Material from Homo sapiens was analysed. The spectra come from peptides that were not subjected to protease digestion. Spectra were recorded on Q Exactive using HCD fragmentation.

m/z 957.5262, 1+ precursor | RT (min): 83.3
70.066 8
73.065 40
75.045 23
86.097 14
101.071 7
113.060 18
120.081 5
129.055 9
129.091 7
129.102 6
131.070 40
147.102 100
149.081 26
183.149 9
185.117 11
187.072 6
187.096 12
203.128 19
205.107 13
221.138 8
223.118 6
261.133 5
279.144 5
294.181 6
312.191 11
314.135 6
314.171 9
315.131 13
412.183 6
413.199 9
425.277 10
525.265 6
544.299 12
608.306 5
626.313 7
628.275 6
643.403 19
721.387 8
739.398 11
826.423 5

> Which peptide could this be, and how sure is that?
GEQPITLSI 99%

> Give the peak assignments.
y6 643.403
b2 187.072
b3 315.131
b4 412.183
b5 525.265
b6 626.313
b7 739.398
b8 826.423
b6-H2O 608.306
b7-H2O 721.387
imm(P) 70.066
imm(L/I) 86.097
imm(Q) 101.071

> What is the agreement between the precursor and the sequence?
With a calculated m/z of 957.5251, the error comes to +1.1 ppm.